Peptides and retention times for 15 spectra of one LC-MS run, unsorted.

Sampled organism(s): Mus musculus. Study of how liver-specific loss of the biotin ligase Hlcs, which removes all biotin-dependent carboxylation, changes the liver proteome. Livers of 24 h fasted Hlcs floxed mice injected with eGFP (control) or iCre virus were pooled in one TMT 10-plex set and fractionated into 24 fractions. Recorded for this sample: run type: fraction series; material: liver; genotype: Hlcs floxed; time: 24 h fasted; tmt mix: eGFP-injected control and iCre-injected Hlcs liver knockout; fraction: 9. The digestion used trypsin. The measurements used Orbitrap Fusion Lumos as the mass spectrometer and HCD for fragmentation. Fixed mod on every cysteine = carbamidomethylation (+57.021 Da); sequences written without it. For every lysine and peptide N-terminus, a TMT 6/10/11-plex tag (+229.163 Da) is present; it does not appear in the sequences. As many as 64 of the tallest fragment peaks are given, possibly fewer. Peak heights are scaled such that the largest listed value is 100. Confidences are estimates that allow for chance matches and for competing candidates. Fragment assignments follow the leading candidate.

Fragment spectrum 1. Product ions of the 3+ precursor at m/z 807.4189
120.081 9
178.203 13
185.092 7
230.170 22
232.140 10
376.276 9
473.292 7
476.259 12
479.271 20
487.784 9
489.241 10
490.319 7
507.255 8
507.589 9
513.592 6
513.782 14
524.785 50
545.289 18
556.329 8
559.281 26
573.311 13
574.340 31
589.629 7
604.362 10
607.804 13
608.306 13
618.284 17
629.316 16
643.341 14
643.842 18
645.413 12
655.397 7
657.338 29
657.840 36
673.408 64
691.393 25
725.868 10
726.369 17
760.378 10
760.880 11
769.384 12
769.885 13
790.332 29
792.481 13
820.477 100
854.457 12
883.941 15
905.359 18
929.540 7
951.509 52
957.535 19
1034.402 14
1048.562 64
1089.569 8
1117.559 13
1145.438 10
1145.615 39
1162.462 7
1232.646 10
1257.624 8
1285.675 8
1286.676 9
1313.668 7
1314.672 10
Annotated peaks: 376.276 = y(1)+, 490.319 = y(2)+, 604.362 = y(3)+, 691.393 = y(4)+, 854.457 = y(5)+, 951.509 = y(6)+, 476.259 = y(6)++, 1048.562 = y(7)+, 524.785 = y(7)++, 1145.615 = y(8)+, 573.311 = y(8)++, 1232.646 = y(9)+, 473.292 = b(3)+, 574.340 = b(4)+, 673.408 = b(5)+, 820.477 = b(6)+, 957.535 = b(7)+, 479.271 = b(7)++, 1117.559 = b(8)+, 559.281 = b(8)++, 1285.675 = y(10)-H2O+, 643.341 = y(10)-H2O++, 556.329 = b(4)-H2O+, 655.397 = b(5)-H2O+, 1257.624 = b(10)-H2O+, 629.316 = b(10)-H2O++, 726.369 = b(12)-H2O++, 645.413 = a(5)+, 792.481 = a(6)+, 929.540 = a(7)+, 1089.569 = a(8)+, 185.092 = SP internal, 120.081 = F immonium, 230.170 = whole tag, 643.842 = y(10)-H2O++ isotope, 1286.676 = y(10)-H2O+ isotope
Sequences that fit:
1. GVSTVFHCASPPPYSNNK, probability 99%
tR = 51.4 min

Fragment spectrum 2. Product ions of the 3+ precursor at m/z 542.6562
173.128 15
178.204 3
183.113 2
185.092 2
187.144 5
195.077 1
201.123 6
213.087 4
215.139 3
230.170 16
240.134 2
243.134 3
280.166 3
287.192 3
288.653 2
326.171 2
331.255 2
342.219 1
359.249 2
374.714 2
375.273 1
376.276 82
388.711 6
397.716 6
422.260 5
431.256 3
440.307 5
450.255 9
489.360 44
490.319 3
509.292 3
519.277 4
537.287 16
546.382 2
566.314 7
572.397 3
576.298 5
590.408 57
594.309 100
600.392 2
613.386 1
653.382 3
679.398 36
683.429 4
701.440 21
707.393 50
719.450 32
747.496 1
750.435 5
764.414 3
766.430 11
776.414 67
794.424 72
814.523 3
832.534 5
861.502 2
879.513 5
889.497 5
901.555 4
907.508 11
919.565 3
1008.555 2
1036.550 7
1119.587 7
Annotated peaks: 376.276 = y(1)+, 489.360 = y(2)+, 590.408 = y(3)+, 719.450 = y(4)+, 832.534 = y(5)+, 919.565 = y(6)+, 287.192 = b(1)+, 450.255 = b(2)+, 537.287 = b(3)+, 594.309 = b(4)+, 707.393 = b(5)+, 794.424 = b(6)+, 907.508 = b(7)+, 1036.550 = b(8)+, 359.249 = y(1)-NH3+, 572.397 = y(3)-H2O+, 701.440 = y(4)-H2O+, 814.523 = y(5)-H2O+, 901.555 = y(6)-H2O+, 519.277 = b(3)-H2O+, 576.298 = b(4)-H2O+, 776.414 = b(6)-H2O+, 889.497 = b(7)-H2O+, 1119.587 = b(9)-H2O+, 422.260 = a(2)+, 509.292 = a(3)+, 566.314 = a(4)+, 679.398 = a(5)+, 766.430 = a(6)+, 879.513 = a(7)+, 1008.555 = a(8)+, 173.128 = IS-CO internal, 183.113 = IS-H2O internal, 187.144 = TL-CO internal, 201.123 = IS internal, 215.139 = TL internal, 243.134 = LE internal, 230.170 = whole tag
Sequences that fit:
1. GYSGISLETLK, probability 99%
tR = 61.9 min

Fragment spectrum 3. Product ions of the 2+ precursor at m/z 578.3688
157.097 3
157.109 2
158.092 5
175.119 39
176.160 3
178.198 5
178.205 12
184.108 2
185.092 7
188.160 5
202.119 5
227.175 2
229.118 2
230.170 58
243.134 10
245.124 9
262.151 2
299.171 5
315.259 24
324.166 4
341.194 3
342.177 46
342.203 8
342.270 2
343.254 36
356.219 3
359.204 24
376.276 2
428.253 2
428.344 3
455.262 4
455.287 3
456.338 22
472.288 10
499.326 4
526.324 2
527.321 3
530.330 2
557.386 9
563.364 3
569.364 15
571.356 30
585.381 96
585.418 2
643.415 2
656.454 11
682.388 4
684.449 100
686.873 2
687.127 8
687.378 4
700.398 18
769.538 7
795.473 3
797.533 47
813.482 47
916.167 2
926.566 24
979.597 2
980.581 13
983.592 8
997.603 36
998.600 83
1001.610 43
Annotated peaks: 175.119 = y(1)+, 262.151 = y(2)+, 359.204 = y(3)+, 472.288 = y(4)+, 571.356 = y(5)+, 700.398 = y(6)+, 813.482 = y(7)+, 343.254 = b(1)+, 456.338 = b(2)+, 585.381 = b(3)+, 684.449 = b(4)+, 797.533 = b(5)+, 157.109 = y(1)-H2O+, 158.092 = y(1)-NH3+, 245.124 = y(2)-NH3+, 341.194 = y(3)-H2O+, 342.177 = y(3)-NH3+, 455.262 = y(4)-NH3+, 682.388 = y(6)-H2O+, 795.473 = y(7)-H2O+, 315.259 = a(1)+, 428.344 = a(2)+, 557.386 = a(3)+, 656.454 = a(4)+, 769.538 = a(5)+, 569.364 = precursor-H2O++, 157.097 = PS-CO internal, 185.092 = PS internal, 229.118 = EV internal, 243.134 = LE internal, 342.203 = LEV internal, 455.287 = LEVI internal, 230.170 = whole tag
Sequences that fit:
1. LLEVIPSR, probability 99%
tR = 61.3 min

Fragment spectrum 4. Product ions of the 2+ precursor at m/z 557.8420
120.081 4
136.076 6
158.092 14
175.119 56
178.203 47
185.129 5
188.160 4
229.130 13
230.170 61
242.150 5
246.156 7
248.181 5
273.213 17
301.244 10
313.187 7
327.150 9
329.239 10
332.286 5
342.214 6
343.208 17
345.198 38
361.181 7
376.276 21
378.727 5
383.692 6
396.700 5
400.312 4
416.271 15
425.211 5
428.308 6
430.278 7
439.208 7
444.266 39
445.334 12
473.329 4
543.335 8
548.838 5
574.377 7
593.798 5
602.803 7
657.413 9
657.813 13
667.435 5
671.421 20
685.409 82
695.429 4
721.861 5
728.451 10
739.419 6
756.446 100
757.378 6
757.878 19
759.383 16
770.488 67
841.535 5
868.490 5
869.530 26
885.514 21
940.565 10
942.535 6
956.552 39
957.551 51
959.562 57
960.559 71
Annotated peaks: 175.119 = y(1)+, 246.156 = y(2)+, 430.278 = y(4)+, 671.421 = y(6)+, 770.488 = y(7)+, 345.198 = b(1)+, 444.266 = b(2)+, 685.409 = b(4)+, 756.446 = b(5)+, 869.530 = b(6)+, 940.565 = b(7)+, 158.092 = y(1)-NH3+, 229.130 = y(2)-NH3+, 342.214 = y(3)-NH3+, 739.419 = b(5)-NH3+, 416.271 = a(2)+, 657.413 = a(4)+, 728.451 = a(5)+, 841.535 = a(6)+, 548.838 = precursor-H2O++, 185.129 = AL internal, 242.150 = LQ internal, 313.187 = LQA internal, 230.170 = whole tag
Sequences that fit:
1. DVLQALAR, probability 99%
tR = 58.1 min

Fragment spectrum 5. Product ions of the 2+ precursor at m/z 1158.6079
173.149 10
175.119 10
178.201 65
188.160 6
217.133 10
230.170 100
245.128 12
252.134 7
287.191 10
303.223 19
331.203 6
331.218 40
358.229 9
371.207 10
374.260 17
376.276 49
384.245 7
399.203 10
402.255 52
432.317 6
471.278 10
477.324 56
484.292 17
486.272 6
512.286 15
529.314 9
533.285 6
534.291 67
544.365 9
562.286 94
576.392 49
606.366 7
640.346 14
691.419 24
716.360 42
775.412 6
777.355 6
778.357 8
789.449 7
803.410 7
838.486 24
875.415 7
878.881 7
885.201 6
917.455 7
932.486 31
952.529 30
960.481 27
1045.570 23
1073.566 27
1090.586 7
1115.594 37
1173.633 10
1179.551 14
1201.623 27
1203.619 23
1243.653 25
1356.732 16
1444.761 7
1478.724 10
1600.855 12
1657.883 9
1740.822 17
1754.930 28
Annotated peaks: 376.276 = y(1)+, 477.324 = y(2)+, 576.392 = y(3)+, 691.419 = y(4)+, 838.486 = y(5)+, 952.529 = y(6)+, 1115.594 = y(7)+, 1243.653 = y(8)+, 1356.732 = y(9)+, 1600.855 = y(11)+, 1657.883 = y(12)+, 1754.930 = y(13)+, 331.218 = b(1)+, 402.255 = b(2)+, 562.286 = b(3)+, 716.360 = b(5)+, 960.481 = b(7)+, 1073.566 = b(8)+, 1201.623 = b(9)+, 1478.724 = b(11)+, 1740.822 = b(13)+, 384.245 = b(2)-H2O+, 303.223 = a(1)+, 374.260 = a(2)+, 534.291 = a(3)+, 932.486 = a(7)+, 1045.570 = a(8)+, 1173.633 = a(9)+, 217.133 = PF-CO internal, 245.128 = PF internal, 252.134 = PGP internal, 399.203 = PGPF internal, 486.272 = PFLQ internal, 512.286 = PGPFL internal, 640.346 = PGPFLQ internal, 230.170 = whole tag
Sequences that fit:
1. TACPGPFLQYNFDVTK, probability 99%
tR = 66.3 min

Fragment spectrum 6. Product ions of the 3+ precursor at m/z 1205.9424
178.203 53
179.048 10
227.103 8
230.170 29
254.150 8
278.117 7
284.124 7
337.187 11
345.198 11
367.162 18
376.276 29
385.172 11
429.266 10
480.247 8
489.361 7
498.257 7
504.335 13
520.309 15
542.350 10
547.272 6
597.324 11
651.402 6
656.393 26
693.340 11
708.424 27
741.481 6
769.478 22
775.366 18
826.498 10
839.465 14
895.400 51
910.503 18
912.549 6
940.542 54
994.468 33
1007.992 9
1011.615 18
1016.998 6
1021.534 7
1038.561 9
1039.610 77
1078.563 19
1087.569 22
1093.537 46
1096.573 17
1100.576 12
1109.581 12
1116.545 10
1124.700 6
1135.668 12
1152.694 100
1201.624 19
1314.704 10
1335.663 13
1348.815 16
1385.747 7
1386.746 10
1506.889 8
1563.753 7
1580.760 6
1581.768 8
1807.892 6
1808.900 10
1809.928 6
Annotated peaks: 376.276 = y(1)+, 504.335 = y(2)+, 651.402 = y(3)+, 708.424 = y(4)+, 839.465 = y(5)+, 910.503 = y(6)+, 1038.561 = y(7)+, 1201.624 = y(8)+, 1314.704 = y(9)+, 1385.747 = y(10)+, 345.198 = b(1)+, 693.340 = b(4)+, 895.400 = b(6)+, 994.468 = b(7)+, 1093.537 = b(8)+, 1335.663 = b(10)+, 1580.760 = b(13)+, 1807.892 = b(15)+, 1021.534 = y(7)-NH3+, 230.170 = whole tag, 1386.746 = y(10)+ isotope, 1581.768 = b(13)+ isotope, 1808.900 = b(15)+ isotope
Sequences that fit:
1. DQGYSDVVLETGSVQHSAQALYQAMGFQK, probability 99%
tR = 73.4 min

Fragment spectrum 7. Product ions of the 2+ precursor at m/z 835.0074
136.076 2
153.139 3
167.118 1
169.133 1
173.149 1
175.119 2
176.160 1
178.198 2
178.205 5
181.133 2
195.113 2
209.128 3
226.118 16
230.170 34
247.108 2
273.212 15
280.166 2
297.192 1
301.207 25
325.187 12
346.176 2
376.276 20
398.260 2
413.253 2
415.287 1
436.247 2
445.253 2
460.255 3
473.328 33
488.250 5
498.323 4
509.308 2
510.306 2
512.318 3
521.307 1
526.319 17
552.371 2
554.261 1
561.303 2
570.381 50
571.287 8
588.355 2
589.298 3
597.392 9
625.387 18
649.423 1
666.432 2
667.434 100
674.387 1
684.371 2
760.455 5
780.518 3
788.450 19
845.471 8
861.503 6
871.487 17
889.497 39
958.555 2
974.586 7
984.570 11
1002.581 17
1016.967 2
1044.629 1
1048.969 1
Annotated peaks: 376.276 = y(1)+, 473.328 = y(2)+, 570.381 = y(3)+, 667.434 = y(4)+, 780.518 = y(5)+, 1044.629 = y(7)+, 301.207 = b(1)+, 398.260 = b(2)+, 526.319 = b(3)+, 625.387 = b(4)+, 788.450 = b(5)+, 889.497 = b(6)+, 1002.581 = b(7)+, 552.371 = y(3)-H2O+, 649.423 = y(4)-H2O+, 871.487 = b(6)-H2O+, 984.570 = b(7)-H2O+, 273.212 = a(1)+, 498.323 = a(3)+, 597.392 = a(4)+, 760.455 = a(5)+, 861.503 = a(6)+, 974.586 = a(7)+, 167.118 = PP-CO internal, 195.113 = PP internal, 226.118 = PQ internal, 325.187 = PQV internal, 488.250 = PQVY internal, 589.298 = PQVYT internal, 136.076 = Y immonium, 230.170 = whole tag
Sequences that fit:
1. APQVYTIPPPK, probability 99%
tR = 53.4 min

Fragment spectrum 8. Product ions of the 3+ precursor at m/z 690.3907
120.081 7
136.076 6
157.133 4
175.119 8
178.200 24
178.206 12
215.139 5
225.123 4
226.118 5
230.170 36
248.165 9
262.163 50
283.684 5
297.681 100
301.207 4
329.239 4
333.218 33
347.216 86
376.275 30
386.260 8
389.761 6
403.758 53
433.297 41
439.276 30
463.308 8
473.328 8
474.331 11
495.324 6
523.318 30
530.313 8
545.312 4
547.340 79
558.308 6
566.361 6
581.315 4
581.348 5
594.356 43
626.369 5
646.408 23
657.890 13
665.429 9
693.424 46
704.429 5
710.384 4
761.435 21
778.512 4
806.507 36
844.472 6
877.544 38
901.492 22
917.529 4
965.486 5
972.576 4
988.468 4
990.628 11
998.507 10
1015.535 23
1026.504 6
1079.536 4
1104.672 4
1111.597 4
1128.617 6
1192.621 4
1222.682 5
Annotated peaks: 376.275 = y(1)+, 433.297 = y(2)+, 547.340 = y(3)+, 646.408 = y(4)+, 761.435 = y(5)+, 965.486 = y(7)+, 1079.536 = y(8)+, 1192.621 = y(9)+, 329.239 = b(1)+, 386.260 = b(2)+, 523.318 = b(3)+, 262.163 = b(3)++, 594.356 = b(4)+, 297.681 = b(4)++, 693.424 = b(5)+, 347.216 = b(5)++, 806.507 = b(6)+, 403.758 = b(6)++, 877.544 = b(7)+, 439.276 = b(7)++, 990.628 = b(8)+, 1104.672 = b(9)+, 581.348 = b(10)++, 530.313 = y(3)-NH3+, 844.472 = y(6)-CH4SO+, 901.492 = y(7)-CH4SO+, 1015.535 = y(8)-CH4SO+, 1128.617 = y(9)-CH4SO+, 495.324 = a(3)+, 566.361 = a(4)+, 665.429 = a(5)+, 778.512 = a(6)+, 230.170 = whole tag
Sequences that fit:
1. VGHAVLAINGM[Oxidation]DVNGK, probability 99%
tR = 51.6 min

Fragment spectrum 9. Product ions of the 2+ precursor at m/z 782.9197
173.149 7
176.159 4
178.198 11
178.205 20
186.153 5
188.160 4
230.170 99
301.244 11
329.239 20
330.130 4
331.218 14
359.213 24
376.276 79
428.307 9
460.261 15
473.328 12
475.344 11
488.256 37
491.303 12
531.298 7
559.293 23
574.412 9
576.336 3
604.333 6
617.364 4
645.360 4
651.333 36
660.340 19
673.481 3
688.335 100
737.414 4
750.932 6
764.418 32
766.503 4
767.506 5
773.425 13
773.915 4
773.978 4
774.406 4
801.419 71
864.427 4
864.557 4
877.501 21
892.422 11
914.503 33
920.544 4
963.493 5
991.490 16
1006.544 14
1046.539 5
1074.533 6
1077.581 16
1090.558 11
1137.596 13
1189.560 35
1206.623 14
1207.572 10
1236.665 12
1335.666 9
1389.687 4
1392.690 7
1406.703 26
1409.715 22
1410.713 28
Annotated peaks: 376.276 = y(1)+, 491.303 = y(2)+, 651.333 = y(3)+, 764.418 = y(4)+, 877.501 = y(5)+, 1006.544 = y(6)+, 1077.581 = y(7)+, 1206.623 = y(8)+, 359.213 = b(1)+, 488.256 = b(2)+, 559.293 = b(3)+, 688.335 = b(4)+, 801.419 = b(5)+, 914.503 = b(6)+, 1074.533 = b(7)+, 1189.560 = b(8)+, 331.218 = a(1)+, 460.261 = a(2)+, 531.298 = a(3)+, 660.340 = a(4)+, 773.425 = a(5)+, 1046.539 = a(7)+, 773.915 = precursor-H2O++, 774.406 = precursor-NH3++, 330.130 = EAE internal, 230.170 = whole tag
Sequences that fit:
1. EEAEIICDK, probability 99%
Likely interfering peptide: VVGCSCVVVK (2+), giving 428.307 = b(2)+, 475.344 = y(2)+, 574.412 = y(3)+, 645.360 = b(4)+, 673.481 = y(4)+, 892.422 = b(6)+, 920.544 = y(6)+, 991.490 = b(7)+, 1090.558 = b(8)+, 1137.596 = y(8)+, 1236.665 = y(9)+
tR = 50.3 min

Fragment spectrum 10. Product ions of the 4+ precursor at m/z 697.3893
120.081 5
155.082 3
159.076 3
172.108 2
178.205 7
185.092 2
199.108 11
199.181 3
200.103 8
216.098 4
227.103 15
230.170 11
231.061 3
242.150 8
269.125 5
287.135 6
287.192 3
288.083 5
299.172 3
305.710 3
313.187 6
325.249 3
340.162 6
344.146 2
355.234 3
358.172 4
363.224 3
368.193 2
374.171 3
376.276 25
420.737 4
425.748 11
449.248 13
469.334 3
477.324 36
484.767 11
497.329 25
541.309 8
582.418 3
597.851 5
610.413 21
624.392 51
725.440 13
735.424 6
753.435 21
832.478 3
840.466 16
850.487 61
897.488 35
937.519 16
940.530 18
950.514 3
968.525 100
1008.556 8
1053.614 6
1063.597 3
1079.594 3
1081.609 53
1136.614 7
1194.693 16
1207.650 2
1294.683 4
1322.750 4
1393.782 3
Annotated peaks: 376.276 = y(1)+, 477.324 = y(2)+, 624.392 = y(3)+, 753.435 = y(4)+, 850.487 = y(5)+, 425.748 = y(5)++, 937.519 = y(6)+, 1008.556 = y(7)+, 1079.594 = y(8)+, 1136.614 = y(9)+, 1207.650 = y(10)+, 1294.683 = y(11)+, 287.192 = b(1)+, 497.329 = b(3)+, 610.413 = b(4)+, 725.440 = b(5)+, 840.466 = b(6)+, 897.488 = b(7)+, 968.525 = b(8)+, 1081.609 = b(9)+, 1194.693 = b(10)+, 1322.750 = b(11)+, 1393.782 = b(12)+, 735.424 = y(4)-H2O+, 832.478 = y(5)-H2O+, 950.514 = b(8)-H2O+, 1063.597 = b(9)-H2O+, 469.334 = a(3)+, 582.418 = a(4)+, 940.530 = a(8)+, 1053.614 = a(9)+, 159.076 = SA internal, 172.108 = QA-CO internal, 185.092 = SP internal, 199.108 = PE-CO internal, 200.103 = QA internal, 216.098 = SAG internal, 227.103 = PE internal, 231.061 = DD internal, 242.150 = LQ internal, 287.135 = SAGA internal, 288.083 = DDG internal, 299.172 = QAV internal, 313.187 = LQA internal, 344.146 = LDD internal, 355.234 = LLQ internal, 374.171 = PEF internal, 120.081 = F immonium, 230.170 = whole tag
Sequences that fit:
1. GPLLDDGALLQAVSAGAASPEFTK, probability 99%
tR = 74.4 min

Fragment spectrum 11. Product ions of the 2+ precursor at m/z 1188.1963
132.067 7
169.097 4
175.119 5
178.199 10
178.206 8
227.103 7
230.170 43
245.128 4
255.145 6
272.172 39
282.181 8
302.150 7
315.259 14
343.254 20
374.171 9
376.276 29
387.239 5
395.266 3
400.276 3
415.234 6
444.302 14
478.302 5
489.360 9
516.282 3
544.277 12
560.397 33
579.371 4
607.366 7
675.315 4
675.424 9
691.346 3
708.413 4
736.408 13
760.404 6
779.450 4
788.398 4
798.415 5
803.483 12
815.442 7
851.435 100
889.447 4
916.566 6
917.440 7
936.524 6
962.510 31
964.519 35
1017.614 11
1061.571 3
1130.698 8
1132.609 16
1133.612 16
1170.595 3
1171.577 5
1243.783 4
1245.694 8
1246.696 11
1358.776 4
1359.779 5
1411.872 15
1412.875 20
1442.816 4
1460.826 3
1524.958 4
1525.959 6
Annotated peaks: 376.276 = y(1)+, 489.360 = y(2)+, 560.397 = y(3)+, 675.424 = y(4)+, 803.483 = y(5)+, 916.566 = y(6)+, 1017.614 = y(7)+, 1130.698 = y(8)+, 1243.783 = y(9)+, 1411.872 = y(11)+, 1524.958 = y(12)+, 343.254 = b(1)+, 444.302 = b(2)+, 607.366 = b(3)+, 736.408 = b(4)+, 851.435 = b(5)+, 964.519 = b(6)+, 1061.571 = b(7)+, 1132.609 = b(8)+, 1245.694 = b(9)+, 1358.776 = b(10)+, 315.259 = a(1)+, 579.371 = a(3)+, 708.413 = a(4)+, 936.524 = a(6)+, 169.097 = PA internal, 282.181 = LPA internal, 395.266 = LPAI internal, 230.170 = whole tag, 1133.612 = b(8)+ isotope, 1246.696 = b(9)+ isotope, 1359.779 = b(10)+ isotope, 1412.875 = y(11)+ isotope, 1525.959 = y(12)+ isotope
Sequences that fit:
1. ITYEDLPAIITIQDAIK, probability 99%
tR = 77.6 min

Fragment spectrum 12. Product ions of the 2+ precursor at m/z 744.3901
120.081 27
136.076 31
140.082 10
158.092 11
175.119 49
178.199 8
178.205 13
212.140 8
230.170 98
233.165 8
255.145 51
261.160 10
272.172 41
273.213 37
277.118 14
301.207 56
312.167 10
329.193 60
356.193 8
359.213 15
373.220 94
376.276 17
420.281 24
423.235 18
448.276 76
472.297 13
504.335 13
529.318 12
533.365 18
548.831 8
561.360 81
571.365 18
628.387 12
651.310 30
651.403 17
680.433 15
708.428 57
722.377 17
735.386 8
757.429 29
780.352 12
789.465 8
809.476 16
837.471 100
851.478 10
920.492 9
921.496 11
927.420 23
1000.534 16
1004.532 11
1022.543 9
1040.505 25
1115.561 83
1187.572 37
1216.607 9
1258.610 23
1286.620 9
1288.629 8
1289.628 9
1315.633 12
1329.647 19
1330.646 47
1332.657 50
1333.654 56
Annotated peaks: 175.119 = y(1)+, 272.172 = y(2)+, 373.220 = y(3)+, 651.310 = y(5)+, 780.352 = y(6)+, 927.420 = y(7)+, 1040.505 = y(8)+, 1187.572 = y(9)+, 301.207 = b(1)+, 448.276 = b(2)+, 561.360 = b(3)+, 708.428 = b(4)+, 837.471 = b(5)+, 1000.534 = b(6)+, 1115.561 = b(7)+, 1216.607 = b(8)+, 158.092 = y(1)-NH3+, 255.145 = y(2)-NH3+, 356.193 = y(3)-NH3+, 273.213 = a(1)+, 420.281 = a(2)+, 533.365 = a(3)+, 680.433 = a(4)+, 809.476 = a(5)+, 735.386 = precursor-H2O++, 233.165 = FL-CO internal, 261.160 = FL internal, 277.118 = FE internal, 120.081 = F immonium, 136.076 = Y immonium, 230.170 = whole tag
Sequences that fit:
1. AFLFEYDTPR, probability 99%
Likely interfering peptide: ELGVEYTLPPLHFQK (3+), giving 376.276 = y(1)+, 472.297 = b(2)+, 504.335 = y(2)+, 529.318 = b(3)+, 628.387 = b(4)+, 651.403 = y(3)+, 757.429 = b(5)+, 920.492 = b(6)+
tR = 65.9 min

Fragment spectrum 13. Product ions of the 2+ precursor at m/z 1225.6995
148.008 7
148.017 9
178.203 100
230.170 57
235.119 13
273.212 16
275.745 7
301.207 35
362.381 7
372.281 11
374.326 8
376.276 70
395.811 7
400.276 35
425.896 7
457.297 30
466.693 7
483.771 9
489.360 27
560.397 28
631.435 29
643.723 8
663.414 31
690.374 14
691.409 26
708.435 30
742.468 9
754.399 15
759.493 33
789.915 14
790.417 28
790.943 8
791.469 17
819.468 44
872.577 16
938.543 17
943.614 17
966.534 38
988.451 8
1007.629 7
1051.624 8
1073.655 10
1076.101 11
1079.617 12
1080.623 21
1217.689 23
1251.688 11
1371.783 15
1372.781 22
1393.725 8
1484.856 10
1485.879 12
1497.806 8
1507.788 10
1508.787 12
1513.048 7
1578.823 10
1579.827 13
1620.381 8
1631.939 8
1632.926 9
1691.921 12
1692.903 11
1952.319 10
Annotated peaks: 376.276 = y(1)+, 489.360 = y(2)+, 560.397 = y(3)+, 631.435 = y(4)+, 759.493 = y(5)+, 872.577 = y(6)+, 943.614 = y(7)+, 1371.783 = y(11)+, 1484.856 = y(12)+, 1631.939 = y(13)+, 301.207 = b(1)+, 400.276 = b(2)+, 457.297 = b(3)+, 691.409 = b(5)+, 819.468 = b(6)+, 966.534 = b(7)+, 1079.617 = b(8)+, 1507.788 = b(12)+, 754.399 = b(12)++, 1578.823 = b(13)+, 789.915 = b(13)++, 1691.921 = b(14)+, 742.468 = y(5)-NH3+, 273.212 = a(1)+, 372.281 = a(2)+, 663.414 = a(5)+, 791.469 = a(6)+, 938.543 = a(7)+, 1051.624 = a(8)+, 235.119 = PH internal, 230.170 = whole tag, 1372.781 = y(11)+ isotope, 1508.787 = b(12)+ isotope, 1579.827 = b(13)+ isotope
Sequences that fit:
1. AVGPHQFLGNQEAIQAAIK, probability 99%
tR = 59.1 min

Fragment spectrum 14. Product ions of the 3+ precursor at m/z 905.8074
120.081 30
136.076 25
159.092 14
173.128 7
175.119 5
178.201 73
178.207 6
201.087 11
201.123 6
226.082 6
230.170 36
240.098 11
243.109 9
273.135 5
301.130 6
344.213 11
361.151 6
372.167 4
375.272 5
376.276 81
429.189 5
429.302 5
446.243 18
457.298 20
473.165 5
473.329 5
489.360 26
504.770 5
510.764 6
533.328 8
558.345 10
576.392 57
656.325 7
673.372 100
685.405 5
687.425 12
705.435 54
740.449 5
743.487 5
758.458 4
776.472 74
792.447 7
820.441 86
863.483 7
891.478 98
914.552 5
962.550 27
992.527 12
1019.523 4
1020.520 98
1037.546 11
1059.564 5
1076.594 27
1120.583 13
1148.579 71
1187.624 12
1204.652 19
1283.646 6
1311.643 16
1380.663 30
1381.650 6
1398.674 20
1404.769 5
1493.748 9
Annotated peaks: 376.276 = y(1)+, 489.360 = y(2)+, 576.392 = y(3)+, 705.435 = y(4)+, 776.472 = y(5)+, 962.550 = y(6)+, 1076.594 = y(7)+, 1204.652 = y(8)+, 1404.769 = y(10)+, 344.213 = b(1)+, 457.298 = b(2)+, 558.345 = b(3)+, 673.372 = b(4)+, 820.441 = b(5)+, 891.478 = b(6)+, 1020.520 = b(7)+, 1148.579 = b(8)+, 1311.643 = b(9)+, 1398.674 = b(10)+, 687.425 = y(4)-H2O+, 758.458 = y(5)-H2O+, 1059.564 = y(7)-NH3+, 1187.624 = y(8)-NH3+, 1380.663 = b(10)-H2O+, 1381.650 = b(10)-NH3+, 1493.748 = b(11)-H2O+, 429.302 = a(2)+, 792.447 = a(5)+, 863.483 = a(6)+, 992.527 = a(7)+, 1120.583 = a(8)+, 1283.646 = a(9)+, 173.128 = SI-CO internal, 201.087 = AE internal, 201.123 = SI internal, 243.109 = QN internal, 273.135 = NW-CO internal, 301.130 = NW internal, 372.167 = NWA internal, 429.189 = QNW internal, 120.081 = F immonium, 136.076 = Y immonium, 159.092 = W immonium, 230.170 = whole tag
Sequences that fit:
1. NITDFAEQYSIQNWAESIK, probability 99%
tR = 74.6 min

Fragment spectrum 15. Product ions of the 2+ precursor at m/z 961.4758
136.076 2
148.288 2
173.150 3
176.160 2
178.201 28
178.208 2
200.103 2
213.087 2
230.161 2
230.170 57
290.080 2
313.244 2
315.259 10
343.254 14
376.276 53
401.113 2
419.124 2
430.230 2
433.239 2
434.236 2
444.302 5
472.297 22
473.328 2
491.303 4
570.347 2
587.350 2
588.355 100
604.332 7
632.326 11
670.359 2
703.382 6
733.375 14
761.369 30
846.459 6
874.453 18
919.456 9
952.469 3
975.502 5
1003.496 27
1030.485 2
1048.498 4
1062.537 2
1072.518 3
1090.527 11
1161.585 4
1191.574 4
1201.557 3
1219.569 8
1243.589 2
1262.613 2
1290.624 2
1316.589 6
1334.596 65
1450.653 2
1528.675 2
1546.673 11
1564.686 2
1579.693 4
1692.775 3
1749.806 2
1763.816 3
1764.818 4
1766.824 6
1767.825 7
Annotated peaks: 376.276 = y(1)+, 491.303 = y(2)+, 588.355 = y(3)+, 703.382 = y(4)+, 919.456 = y(6)+, 1048.498 = y(7)+, 1161.585 = y(8)+, 1290.624 = y(9)+, 1450.653 = y(10)+, 1579.693 = y(11)+, 343.254 = b(1)+, 472.297 = b(2)+, 632.326 = b(3)+, 761.369 = b(4)+, 874.453 = b(5)+, 1003.496 = b(6)+, 1090.527 = b(7)+, 1219.569 = b(8)+, 1334.596 = b(9)+, 1546.673 = b(11)+, 570.347 = y(3)-H2O+, 1030.485 = y(7)-H2O+, 1072.518 = b(7)-H2O+, 1201.557 = b(8)-H2O+, 1316.589 = b(9)-H2O+, 1528.675 = b(11)-H2O+, 315.259 = a(1)+, 444.302 = a(2)+, 604.332 = a(3)+, 733.375 = a(4)+, 846.459 = a(5)+, 975.502 = a(6)+, 1062.537 = a(7)+, 1191.574 = a(8)+, 952.469 = precursor-H2O++, 213.087 = DP internal, 290.080 = EC internal, 401.113 = ECE-H2O internal, 419.124 = ECE internal, 230.170 = whole tag
Sequences that fit:
1. LECELESEDPDK, probability 99%
tR = 55.8 min